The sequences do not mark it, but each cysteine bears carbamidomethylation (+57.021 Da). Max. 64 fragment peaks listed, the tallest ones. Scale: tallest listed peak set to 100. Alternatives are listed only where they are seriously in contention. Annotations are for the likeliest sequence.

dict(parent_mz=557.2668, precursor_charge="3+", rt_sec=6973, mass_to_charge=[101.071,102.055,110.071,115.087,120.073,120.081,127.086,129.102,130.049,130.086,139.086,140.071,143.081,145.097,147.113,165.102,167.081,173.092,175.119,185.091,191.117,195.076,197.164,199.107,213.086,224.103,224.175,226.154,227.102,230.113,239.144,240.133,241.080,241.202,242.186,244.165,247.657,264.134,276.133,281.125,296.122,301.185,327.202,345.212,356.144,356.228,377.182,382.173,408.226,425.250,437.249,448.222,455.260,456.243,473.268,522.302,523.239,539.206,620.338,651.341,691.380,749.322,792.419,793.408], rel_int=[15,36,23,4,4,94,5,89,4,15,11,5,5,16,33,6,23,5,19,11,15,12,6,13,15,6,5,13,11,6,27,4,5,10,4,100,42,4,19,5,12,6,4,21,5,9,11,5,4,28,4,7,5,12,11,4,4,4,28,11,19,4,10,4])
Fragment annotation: 147.113 [y_1 +K] | 244.165 [y_2 +P] | 345.212 [y_3 +T] | 473.268 [y_4 +Q] | 620.338 [y_5 +F] | 691.380 [y_6 +A] | 792.419 [y_7 +T] | 242.186 [b_2 +KL] | 356.228 [b_3 +N] | 749.322 [b_6 +S[+79.9663]PE] | 129.102 [y_1-H2O] | 130.086 [y_1-NH3] | 226.154 [y_2-H2O] | 327.202 [y_3-H2O] | 455.260 [y_4-H2O] | 456.243 [y_4-NH3] | 224.175 [b_2-H2O] | 425.250 [b_4-H3PO4] | 522.302 [b_5-H3PO4] | 651.341 [b_6-H3PO4] | 145.097 [internal-TA-CO] | 173.092 [internal-TA] | 199.107 [internal-TP] | 227.102 [internal-PE] | 230.113 [internal-QT] | 276.133 [internal-FQ] | 356.144 [internal-PEE] | 377.182 [internal-FQT] | 101.071 [Imm-Q] | 102.055 [Imm-E] | 120.081 [Imm-F]
Peptide call: KLNS[+79.9663]PEETAFQTPK
Match probability: 99%
Precursor mass error: +1.5 ppm | Bond coverage: 10 of 13 | Protein match: Nucleoporin NDC1 (NDC1, Q9BTX1) | Position in protein: 403-416 | Taxon: Homo sapiens

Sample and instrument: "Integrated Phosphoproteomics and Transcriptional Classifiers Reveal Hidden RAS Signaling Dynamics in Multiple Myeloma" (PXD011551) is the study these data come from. The sample derives from Homo sapiens. The sample: health: multiple myeloma; strain: MM.1S; extract: phosphopeptide enrichment (Fe3+-IMAC). The proteins had been digested by trypsin. MS2 spectra: HCD, acquired on Q Exactive Plus.